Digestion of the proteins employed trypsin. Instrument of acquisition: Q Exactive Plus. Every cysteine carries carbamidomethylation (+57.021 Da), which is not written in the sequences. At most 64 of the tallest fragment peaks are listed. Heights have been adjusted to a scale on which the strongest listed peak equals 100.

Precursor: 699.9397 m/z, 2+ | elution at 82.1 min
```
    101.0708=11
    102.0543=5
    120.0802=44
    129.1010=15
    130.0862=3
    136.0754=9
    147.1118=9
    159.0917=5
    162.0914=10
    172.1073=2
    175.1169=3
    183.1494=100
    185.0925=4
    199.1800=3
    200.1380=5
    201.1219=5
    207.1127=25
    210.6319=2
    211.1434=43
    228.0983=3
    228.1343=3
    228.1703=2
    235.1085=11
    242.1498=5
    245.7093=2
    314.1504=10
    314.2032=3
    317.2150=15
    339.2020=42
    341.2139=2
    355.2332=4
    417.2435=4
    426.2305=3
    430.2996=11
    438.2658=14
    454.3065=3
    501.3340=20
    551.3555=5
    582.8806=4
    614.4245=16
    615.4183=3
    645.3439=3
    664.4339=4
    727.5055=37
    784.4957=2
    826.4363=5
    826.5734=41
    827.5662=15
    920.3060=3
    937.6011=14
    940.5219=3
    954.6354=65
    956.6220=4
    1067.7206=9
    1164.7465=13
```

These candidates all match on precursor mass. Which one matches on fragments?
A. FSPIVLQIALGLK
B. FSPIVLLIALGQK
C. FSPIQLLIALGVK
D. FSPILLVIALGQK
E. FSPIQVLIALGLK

The peptide is FSPIQVLIALGLK (E). Count the b and y ions that match: 9 for A, 5 for B, 6 for C, 5 for D and 11 for E.

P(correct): 99%
Peak assignments: 101.0708 immonium Q, 120.0802 immonium F, 129.1010 y1-H2O, 130.0862 y1-NH3, 147.1118 y1, 183.1494 int(PI-CO), 185.0925 int(SP), 200.1380 int(QV-CO), 207.1127 a2, 211.1434 int(PI), 228.1343 int(QV), 235.1085 b2, 242.1498 int(IQ), 314.1504 b3-H2O, 317.2150 y3, 339.2020 int(PIQ), 355.2332 int(IALG), 426.2305 int(SPIQ), 430.2996 y4, 501.3340 y5, 551.3555 int(PIQVL), 582.8806 y11++, 614.4245 y6, 664.4339 int(PIQVLI), 727.5055 y7, 826.5734 y8, 937.6011 y9-NH3, 954.6354 y9, 1067.7206 y10